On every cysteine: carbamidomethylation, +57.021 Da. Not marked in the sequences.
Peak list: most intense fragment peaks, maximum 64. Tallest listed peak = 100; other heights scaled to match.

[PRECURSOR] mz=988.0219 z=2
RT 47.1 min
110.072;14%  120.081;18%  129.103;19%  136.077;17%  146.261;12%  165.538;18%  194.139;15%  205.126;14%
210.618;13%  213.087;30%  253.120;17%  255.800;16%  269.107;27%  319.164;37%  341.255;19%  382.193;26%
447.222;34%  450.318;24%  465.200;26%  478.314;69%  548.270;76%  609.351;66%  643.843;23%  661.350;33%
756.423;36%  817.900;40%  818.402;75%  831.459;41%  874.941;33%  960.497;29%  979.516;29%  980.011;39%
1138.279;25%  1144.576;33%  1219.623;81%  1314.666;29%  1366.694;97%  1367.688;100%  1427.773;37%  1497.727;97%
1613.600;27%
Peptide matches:
1. KVIHMFSTAEGLLTQGDK - confident
Calculated mass: 1974.0244 Da; Precursor mass error: +2.4 ppm; Source protein: 3-keto-steroid reductase/17-beta-hydroxysteroid dehydrogenase 7 (HSD17B7, P56937); Neutral mass: 1974.029 Da; Residues the ladder does not order: K1-I3, S7-A9, G11-L12, G16-K18
Fragment ions: imm. H (110.072); imm. F (120.081); y1-H2O (129.103); int. HM (269.107); y3 (319.164); b3 (341.255); int. IHM (382.193); y4 (447.222); a4 (450.318); b4 (478.314); y5 (548.270); b5 (609.351); y6 (661.350); b6 (756.423); y15^2+ (817.900); y15^2+ 13C (818.402); y8 (831.459); y9 (960.497); prec-NH3^2+ (979.516); prec-NH3^2+ 13C (980.011); b10 (1144.576); y12 (1219.623); b12 (1314.666); y13 (1366.694); y13 13C (1367.688); b13 (1427.773); y14 (1497.727)

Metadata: The sample derives from Homo sapiens. Proteins were subjected to digestion with trypsin. How were the ions fragmented? By HCD.